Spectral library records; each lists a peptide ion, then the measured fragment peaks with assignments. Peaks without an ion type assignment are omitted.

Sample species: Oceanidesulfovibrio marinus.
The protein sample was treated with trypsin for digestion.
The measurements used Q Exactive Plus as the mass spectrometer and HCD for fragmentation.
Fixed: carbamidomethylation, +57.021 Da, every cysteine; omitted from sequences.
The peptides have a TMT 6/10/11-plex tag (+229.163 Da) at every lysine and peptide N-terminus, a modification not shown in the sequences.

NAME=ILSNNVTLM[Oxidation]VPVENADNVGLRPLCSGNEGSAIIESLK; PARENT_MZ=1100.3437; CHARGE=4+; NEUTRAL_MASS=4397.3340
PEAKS
230.1701,14 cleaved tag
326.1712,12 int. PVE
343.2536,8 b_1
362.1740,19 int. TLM[Oxidation]
376.2755,88 y_1
440.2140,11 int. PVEN
456.3390,11 b_2
489.3602,31 y_2
511.2507,8 int. PVENA
576.3918,58 y_3
626.2776,8 int. PVENAD
705.4349,55 y_4
771.4581,26 b_5
818.5190,61 y_5
870.5258,49 b_6
931.6027,17 y_6
953.5657,22 b_7-H2O
971.5738,38 b_7
1084.6606,22 b_8
1115.6063,14 y_19(2+)
1146.6985,9 y_9
1222.1665,10 y_21(2+)
1231.6924,24 b_9
1248.1802,10 b_21(2+)
1248.6813,20 b_21(2+) iso1
1279.6815,7 y_22(2+)
1330.7622,39 b_10
1526.2958,13 y_27-NH3(2+)
1534.8043,41 y_27(2+)
1535.3027,100 y_27(2+) iso1
Confidence: very high, 99%

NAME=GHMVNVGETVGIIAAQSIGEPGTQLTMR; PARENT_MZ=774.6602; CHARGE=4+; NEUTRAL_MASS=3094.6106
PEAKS
110.0714,13 H immonium
175.1187,25 y_1
230.1696,19 cleaved tag
384.7037,22 b_5(2+)
434.2386,14 b_6(2+)
452.2382,26 y_8(2+)
462.7495,12 b_7(2+)
527.2693,18 b_8(2+)
568.7888,35 b_9-H2O(2+)
577.7932,22 b_9(2+)
618.3240,13 b_10-H2O(2+)
655.8391,100 b_11(2+)
712.3809,44 b_12(2+)
768.9232,14 b_13(2+)
804.4401,20 b_14(2+)
903.4714,69 y_8
1089.5361,52 y_10
1289.6501,9 y_12
Confidence: very high, 99%

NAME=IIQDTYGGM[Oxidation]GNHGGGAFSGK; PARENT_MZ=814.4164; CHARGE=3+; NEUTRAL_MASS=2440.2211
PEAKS
110.0715,19 H immonium
136.0755,3 Y immonium
230.1700,20 cleaved tag
315.2588,7 a_1
343.2535,18 b_1
376.2747,6 y_1
433.2963,10 y_2
456.3373,9 b_2
520.3285,16 y_3
523.7819,18 y_9(2+)
584.3962,4 b_3
609.3151,5 y_11(2+)
667.3971,14 y_4
699.4226,16 b_4
707.8556,4 y_14-CH4SO(2+)
738.4338,6 y_5
739.8513,3 y_14(2+)
766.8721,7 b_12(2+)
793.0814,100 parent-CH4SO(3+)
795.3818,5 b_13(2+)
795.4564,7 y_6
800.4708,6 b_5
808.4113,11 parent-H2O(3+)
808.7419,21 parent-NH3(3+)
823.8932,3 b_14(2+)
839.9096,4 y_16-CH4SO(2+)
840.4100,5 y_16-CH4SO(2+) iso1
852.4785,16 y_7
871.9067,3 y_16(2+)
887.9236,3 b_16(2+)
909.4984,36 y_8
935.5399,2 a_6
963.5351,5 b_6
1020.5544,4 b_7
1046.5560,4 y_9
1077.5765,3 b_8
1331.6770,6 b_11-CH4SO
1395.6715,3 b_11
Confidence: very high, 99%

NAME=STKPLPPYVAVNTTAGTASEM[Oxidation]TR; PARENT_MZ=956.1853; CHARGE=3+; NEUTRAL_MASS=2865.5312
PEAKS
175.1187,5 y_1
216.0978,3 int. NT
230.1698,6 cleaved tag
358.1754,4 int. PPY
388.2566,10 b_3(2+)
423.2009,3 y_3
457.2433,6 int. PPYV
493.3252,67 b_5(2+)
528.2814,7 int. PPYVA
541.8517,19 b_6(2+)
627.3499,3 int. PPYVAV
639.2753,7 y_5
671.9098,48 b_8(2+)
710.3129,6 y_6
721.4438,64 b_9(2+)
756.9623,100 b_10(2+)
775.5068,9 b_3
804.3837,9 y_8-CH4SO
806.4966,41 b_11(2+)
811.3607,5 y_7
863.5181,25 b_12(2+)
868.3820,25 y_8
875.4210,9 y_9-CH4SO
905.0362,4 b_13-H2O(2+)
909.4545,6 y_18-CH4SO(2+)
914.0416,11 b_13(2+)
932.9455,3 y_18-NH3(2+)
934.8521,19 parent-CH4SO(3+)
939.4188,17 y_9
941.4529,12 y_18(2+)
950.1802,8 parent-H2O(3+)
950.5104,21 parent-NH3(3+)
964.5685,3 b_14(2+)
976.4675,9 y_10-CH4SO
985.6438,35 b_5
991.0777,5 b_15-H2O(2+)
1000.0837,4 b_15(2+)
1040.4664,16 y_10
1077.5155,7 y_11-CH4SO
1141.5135,12 y_11
1191.5586,13 y_12-CH4SO
1238.5396,3 y_12-NH3
1255.5568,22 y_12
1290.6272,5 y_13-CH4SO
1354.6191,7 y_13
1361.6605,6 y_14-CH4SO
1425.6622,8 y_14
1441.8842,4 b_9
1512.9182,3 b_10
1611.9836,3 b_11
Confidence: very high, 99%

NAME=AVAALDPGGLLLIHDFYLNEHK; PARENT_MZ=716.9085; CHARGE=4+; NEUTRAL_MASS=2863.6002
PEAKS
110.0715,20 H immonium
120.0809,5 F immonium
136.0756,11 Y immonium
155.0812,8 int. PG
199.1798,5 int. LL-CO
212.1028,25 int. PGG
227.1751,5 int. LL
229.1177,6 int. LD
230.1698,17 cleaved tag
251.1501,6 int. IH
253.0924,8 int. HD
257.1706,17 y_2(2+)
300.1547,4 int. ALD
301.2069,8 b_1
312.6868,4 y_3-H2O(2+)
325.1861,15 int. PGGL
327.1305,4 int. DPGG
376.2751,34 y_1
378.7126,8 y_4(2+)
400.2748,11 b_2
435.2554,6 y_5(2+)
438.2705,11 int. PGGLL
471.3125,16 b_3
477.9113,10 y_9(3+)
513.3339,25 y_2
515.6063,5 y_10(3+)
542.3493,42 b_4
551.3547,7 int. PGGLLL
553.3018,4 y_11(3+)
590.3217,8 y_7(2+)
590.9948,6 y_12(3+)
642.3774,8 y_3
647.8340,14 y_8(2+)
655.4343,18 b_5
699.0560,21 y_16(3+)
707.3555,4 y_9-H2O(2+)
707.8550,6 y_9-NH3(2+)
756.4202,16 y_4
770.4602,100 b_6
772.9058,22 y_10(2+)
829.4492,19 y_11(2+)
869.5038,9 y_5
885.9896,13 y_12(2+)
981.5560,22 b_9
999.5518,7 y_15(2+)
1032.5674,6 y_6
1048.0786,8 y_16(2+)
1094.6423,7 b_10
1179.6339,6 y_7
1294.6627,6 y_8
1431.7209,4 y_9
Confidence: very high, 99%